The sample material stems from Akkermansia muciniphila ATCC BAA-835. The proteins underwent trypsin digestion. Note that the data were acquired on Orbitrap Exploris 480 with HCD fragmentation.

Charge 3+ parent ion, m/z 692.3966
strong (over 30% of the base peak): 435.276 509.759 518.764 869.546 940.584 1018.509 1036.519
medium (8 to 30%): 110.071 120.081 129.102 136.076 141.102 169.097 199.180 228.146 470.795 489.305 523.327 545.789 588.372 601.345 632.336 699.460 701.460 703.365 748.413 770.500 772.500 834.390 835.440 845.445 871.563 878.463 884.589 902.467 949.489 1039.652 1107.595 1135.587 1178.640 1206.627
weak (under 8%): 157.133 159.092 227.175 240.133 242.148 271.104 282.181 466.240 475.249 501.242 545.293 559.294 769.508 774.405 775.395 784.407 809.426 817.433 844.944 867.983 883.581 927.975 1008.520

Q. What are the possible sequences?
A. ARPYLFSNSVAPAIVAASIK
Conf.: 99%

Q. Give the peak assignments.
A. 120.081 [Imm-F] | 129.102 [y1-H2O] | 136.076 [Imm-Y] | 141.102 [internal AP-CO] | 169.097 [internal AP] | 228.146 [b2] | 240.133 [internal APA] | 242.148 [internal VAA] | 282.181 [internal PAI] | 435.276 [y9²⁺] | 466.240 [b8-H2O²⁺] | 470.795 [y10²⁺] | 475.249 [b8²⁺] | 489.305 [y5] | 509.759 [b9-H2O²⁺] | 518.764 [b9²⁺] | 523.327 [internal PAIVAA] | 559.294 [b10-H2O²⁺] | 588.372 [y6] | 601.345 [b5] | 701.460 [y7] | 748.413 [b6] | 772.500 [y8] | 817.433 [b7-H2O] | 835.440 [b7] | 869.546 [y9] | 940.584 [y10] | 949.489 [b8] | 1008.520 [a9] | 1018.509 [b9-H2O] | 1036.519 [b9] | 1039.652 [y11] | 1107.595 [a10] | 1135.587 [b10] | 1206.627 [b11]

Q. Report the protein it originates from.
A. 2-amino-3-ketobutyrate coenzyme A ligase (kbl, B2ULD3), residues 269 to 288.

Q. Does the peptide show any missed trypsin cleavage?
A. None present.

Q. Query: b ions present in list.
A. b2, b5, b6, b7, b8, b9, b10 and b11.